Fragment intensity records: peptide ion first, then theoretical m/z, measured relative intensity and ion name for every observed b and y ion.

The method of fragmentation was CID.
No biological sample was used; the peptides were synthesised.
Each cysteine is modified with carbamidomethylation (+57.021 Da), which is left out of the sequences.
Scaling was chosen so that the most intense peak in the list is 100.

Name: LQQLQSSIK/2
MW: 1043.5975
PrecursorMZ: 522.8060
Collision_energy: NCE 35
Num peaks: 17
147.1128 1 y1
242.1499 30 b2
260.1969 1 y2
338.2054 1 y6^2+
347.2289 4 y3
370.2085 11 b3
434.2609 13 y4
466.2640 12 y8^2+
483.2926 7 b4
562.3195 12 y5
611.3511 4 b5
675.4036 20 y6
698.3832 1 b6
785.4152 3 b7
803.4622 100 y7
898.4993 3 b8
931.5208 1 y8

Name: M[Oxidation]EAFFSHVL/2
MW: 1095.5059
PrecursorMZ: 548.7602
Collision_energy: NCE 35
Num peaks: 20
228.1343 1 y4^2+
231.1703 4 y2
277.0853 21 b2
301.6685 1 y5^2+
348.1224 27 b3
368.2292 8 y3
375.2027 13 y6^2+
433.6787 33 b7^2+
455.2613 18 y4
475.2425 41 y8^2+
483.2129 100 b8^2+
495.1908 14 b4
602.3297 28 y5
642.2592 6 b5
729.2913 1 b6
749.3981 42 y6
820.4352 35 y7
866.3502 12 b7
949.4778 3 y8
965.4186 10 b8

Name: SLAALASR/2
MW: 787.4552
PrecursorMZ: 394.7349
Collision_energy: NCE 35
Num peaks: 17
175.1190 2 y1
201.1234 43 b2
223.6397 1 y4^2+
259.1583 1 y5^2+
262.1510 11 y2
272.1605 18 b3
294.6768 5 y6^2+
333.1881 34 y3
343.1976 18 b4
351.2189 1 y7^2+
446.2722 29 y4
456.2816 19 b5
517.3093 26 y5
527.3188 7 b6
588.3464 100 y6
614.3508 2 b7
701.4304 1 y7

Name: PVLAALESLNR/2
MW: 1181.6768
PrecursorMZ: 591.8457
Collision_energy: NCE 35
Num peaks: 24
175.1190 1 y1
197.1284 26 b2
289.1619 14 y2
309.6639 1 y5^2+
310.2125 32 b3
366.2060 1 y6^2+
381.2496 29 b4
402.2459 15 y3
437.2431 1 y8^2+
452.2867 42 b5
489.2780 55 y4
493.7851 7 y9^2+
543.3193 1 y10^2+
565.3708 43 b6
618.3206 71 y5
694.4134 30 b7
731.4046 79 y6
781.4454 11 b8
802.4418 82 y7
873.4789 70 y8
894.5295 5 b9
986.5629 100 y9
1008.5724 4 b10
1085.6313 4 y10

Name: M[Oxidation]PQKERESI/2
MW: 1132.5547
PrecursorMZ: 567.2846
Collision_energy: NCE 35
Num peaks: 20
219.1339 8 y2
245.0954 13 b2
251.1281 1 b4^2+
348.1765 5 y3
373.1540 20 b3
381.2112 4 y6^2+
393.7000 10 b6^2+
445.2405 44 y7^2+
458.2213 47 b7^2+
493.7669 63 y8^2+
501.7373 72 b8^2+
504.2776 76 y4
630.2916 15 b5
633.3203 85 y5
761.4152 100 y6
786.3927 6 b6
889.4738 35 y7
915.4353 3 b7
986.5266 15 y8
1002.4673 1 b8

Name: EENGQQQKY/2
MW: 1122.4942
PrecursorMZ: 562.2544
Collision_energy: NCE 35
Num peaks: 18
182.0812 17 y1
259.0925 4 b2
310.1761 28 y2
347.6796 1 y5^2+
373.1354 3 b3
376.1903 1 y6^2+
430.1569 2 b4
433.2118 9 y7^2+
438.2347 13 y3
471.7174 100 b8^2+
566.2933 1 y4
686.2740 2 b6
694.3519 3 y5
751.3734 8 y6
814.3326 18 b7
865.4163 4 y7
942.4276 9 b8
994.4589 1 y8

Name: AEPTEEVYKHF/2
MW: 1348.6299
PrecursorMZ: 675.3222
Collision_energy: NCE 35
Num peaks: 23
201.0870 1 b2
298.1397 1 b3
303.1452 7 y2
347.1896 1 y5^2+
399.1874 1 b4
431.2401 2 y3
476.2322 1 y7^2+
524.2533 1 b9^2+
526.7560 1 y8^2+
528.2300 5 b5
575.2824 100 y9^2+
592.7828 7 b10^2+
594.3035 6 y4
657.2726 18 b6
693.3719 3 y5
756.3410 3 b7
822.4145 4 y6
919.4044 3 b8
951.4570 3 y7
1047.4993 1 b9
1052.5048 1 y8
1149.5575 8 y9
1184.5582 1 b10

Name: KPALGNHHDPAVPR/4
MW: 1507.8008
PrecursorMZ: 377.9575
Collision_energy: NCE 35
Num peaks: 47
136.5895 4 y2^2+
175.1190 4 y1
186.1237 2 y3^2+
205.6417 1 b4^2+
221.6423 1 y4^2+
226.1550 1 b2
240.1380 1 b7^3+
264.4768 1 y7^3+
270.1686 46 y5^2+
272.1717 100 y2
285.8243 1 b8^3+
291.1739 1 b6^2+
297.1921 1 b3
310.1631 2 y8^3+
324.1666 55 b9^3+
327.6821 5 y6^2+
348.1774 1 y9^3+
356.5175 29 b10^3+
359.7034 2 b7^2+
367.1846 2 y10^3+
371.2401 39 y3
396.2116 1 y7^2+
410.2762 1 b4
413.2194 9 b12^3+
428.2328 7 b8^2+
428.5583 7 y12^3+
442.2773 6 y4
460.9092 50 y13^3+
464.7410 4 y8^2+
467.2976 1 b5
485.7463 53 b9^2+
521.7625 1 y9^2+
534.2727 15 b10^2+
539.3300 27 y5
550.2732 1 y10^2+
569.7913 87 b11^2+
581.3406 1 b6
606.8152 2 y11^2+
619.3254 4 b12^2+
642.3338 1 y12^2+
654.3569 1 y6
690.8602 1 y13^2+
718.3995 1 b7
791.4158 1 y7
855.4584 1 b8
928.4748 1 y8
970.4854 1 b9

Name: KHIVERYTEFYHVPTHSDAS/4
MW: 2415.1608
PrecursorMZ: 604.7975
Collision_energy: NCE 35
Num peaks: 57
177.0870 1 y2
190.1263 1 b3^2+
203.1236 2 b5^3+
255.1573 1 b6^3+
266.1612 2 b2
292.1139 1 y3
304.1818 1 b5^2+
309.1299 1 y6^2+
309.5117 1 b7^3+
317.4824 1 y9^3+
343.1943 1 b8^3+
357.6563 5 y7^2+
371.8369 1 y10^3+
379.1460 3 y4
379.2452 3 b3
382.2323 1 b6^2+
386.2085 6 b9^3+
407.1905 5 y8^2+
475.7200 4 y9^2+
478.3136 2 b4
489.5858 1 b11^3+
514.2878 3 b8^2+
516.2049 7 y5
578.8091 100 b9^2+
600.6458 1 b14^3+
607.3562 1 b5
617.2526 2 y6
630.7858 6 y11^2+
634.3283 2 b15^3+
646.9587 3 y16^3+
652.3433 8 b10^2+
679.9816 19 y17^3+
680.0146 19 b16^3+
695.3071 2 y12^2+
714.3053 89 y7
717.6762 44 y18^3+
733.8750 39 b11^2+
745.8309 3 y13^2+
747.3676 29 b18^3+
802.4044 64 b12^2+
813.3737 13 y8
827.3626 3 y14^2+
851.9387 16 b13^2+
900.4650 1 b14^2+
905.4132 1 y15^2+
926.5207 1 b7
950.4326 3 y9
1019.4687 6 y17^2+
1019.5183 6 b16^2+
1027.5684 1 b8
1076.0107 2 y18^2+
1113.4960 1 y10
1120.5479 1 b18^2+
1156.6110 1 b9
1260.5643 1 y11
1303.6793 1 b10
1466.7427 1 b11